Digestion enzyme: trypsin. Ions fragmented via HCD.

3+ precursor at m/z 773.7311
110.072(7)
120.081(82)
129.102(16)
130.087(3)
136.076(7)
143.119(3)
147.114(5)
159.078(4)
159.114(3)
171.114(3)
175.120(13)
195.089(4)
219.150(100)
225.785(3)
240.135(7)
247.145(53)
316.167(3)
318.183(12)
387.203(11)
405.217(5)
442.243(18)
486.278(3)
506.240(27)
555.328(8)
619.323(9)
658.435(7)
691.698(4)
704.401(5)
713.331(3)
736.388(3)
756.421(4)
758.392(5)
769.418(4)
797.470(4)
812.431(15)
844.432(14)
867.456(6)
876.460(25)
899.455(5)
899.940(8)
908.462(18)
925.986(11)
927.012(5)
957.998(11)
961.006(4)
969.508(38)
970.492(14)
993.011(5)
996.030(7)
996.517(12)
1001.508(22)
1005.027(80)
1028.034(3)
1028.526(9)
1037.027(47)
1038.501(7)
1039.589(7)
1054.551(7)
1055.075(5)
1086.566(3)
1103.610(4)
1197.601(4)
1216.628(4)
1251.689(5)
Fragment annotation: immonium F at 120.08 | int(VA-CO) at 143.12 | int(AS) at 159.08 | int(VA) at 171.11 | y1 at 175.12 | a2 at 219.15 | b2 at 247.15 | b3 at 318.18 | b4-H2O at 387.20 | b4 at 405.22 | y4-CH4SO at 442.24 | b5-H2O at 486.28 | y4 at 506.24 | y5-CH4SO at 555.33 | y5 at 619.32 | y12 2+ at 736.39 | y7-CH4SO at 797.47 | y14-CH4SO 2+ at 812.43 | y14 2+ at 844.43 | y15-CH4SO 2+ at 876.46 | y15-H2O 2+ at 899.46 | y15-NH3 2+ at 899.94 | y15 2+ at 908.46 | y16 2+ at 958.00 | y17-CH4SO 2+ at 969.51 | y17-NH3 2+ at 993.01 | y17 2+ at 1001.51 | y18-CH4SO 2+ at 1005.03 | y18-H2O 2+ at 1028.03 | y18-NH3 2+ at 1028.53 | y18 2+ at 1037.03 | y9-CH4SO at 1039.59 | y19 2+ at 1086.57
Peptide call: FVASVQSERPDLENKIPSM[Oxidation]R [near certain]
PTMs: oxidation on M19 | Calculated monoisotopic mass: 2318.1689 Da | Intensity explained: 78% | Bonds covered: 10 of 19 | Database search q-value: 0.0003 | Stretches of unproven order: S7-E8, R9-K15, P17-M19